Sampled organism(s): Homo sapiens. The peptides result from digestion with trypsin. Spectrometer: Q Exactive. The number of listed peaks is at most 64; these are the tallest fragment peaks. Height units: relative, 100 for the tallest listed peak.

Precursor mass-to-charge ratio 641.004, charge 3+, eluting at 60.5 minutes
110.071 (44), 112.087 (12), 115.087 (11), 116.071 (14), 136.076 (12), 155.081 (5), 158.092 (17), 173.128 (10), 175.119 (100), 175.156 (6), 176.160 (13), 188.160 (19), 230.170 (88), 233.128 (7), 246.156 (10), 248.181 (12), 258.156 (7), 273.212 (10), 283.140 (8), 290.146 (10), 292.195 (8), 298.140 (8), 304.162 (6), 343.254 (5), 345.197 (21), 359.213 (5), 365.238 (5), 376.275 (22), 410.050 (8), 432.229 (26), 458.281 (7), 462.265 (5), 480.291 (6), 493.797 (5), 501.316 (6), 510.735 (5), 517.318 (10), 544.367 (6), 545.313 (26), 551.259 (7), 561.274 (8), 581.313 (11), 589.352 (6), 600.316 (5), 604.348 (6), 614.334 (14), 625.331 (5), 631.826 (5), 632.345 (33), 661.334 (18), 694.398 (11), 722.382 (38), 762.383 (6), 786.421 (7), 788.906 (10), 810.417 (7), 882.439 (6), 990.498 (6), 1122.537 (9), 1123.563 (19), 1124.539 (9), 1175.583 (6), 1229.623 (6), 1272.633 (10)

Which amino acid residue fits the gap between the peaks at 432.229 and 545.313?
Measured gap 113.084 versus residue mass 113.084: a match to leucine or isoleucine (L/I).

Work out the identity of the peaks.
y1	175.119
y4	462.265
y5	625.331
y6	722.382
y14++	788.906
b1	345.197
b2	432.229
b3	545.313
b4	632.345
b6	786.421
b9++	600.316
y1-NH3	158.092
y5-H2O++	304.162
y8-NH3	990.498
y10-NH3	1175.583
y11-NH3	1272.633
b4-H2O	614.334
a3	517.318
a4	604.348
internal PG	155.081
internal PGQ	283.140
immonium R-NH3	112.087
immonium Y	136.076
whole tag	230.170

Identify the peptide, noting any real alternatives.
(+229.16)-DSLSPGQERPYSTVR (almost certain)

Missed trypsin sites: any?
There are none.

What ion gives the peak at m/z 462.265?
Ion: y4. m/z: 462.265. Corresponds to the last 4 residues (STVR), charge 1+.

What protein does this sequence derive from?
Proline-, glutamic acid- and leucine-rich protein 1 (PELP1, Q8IZL8), residues 414 to 428.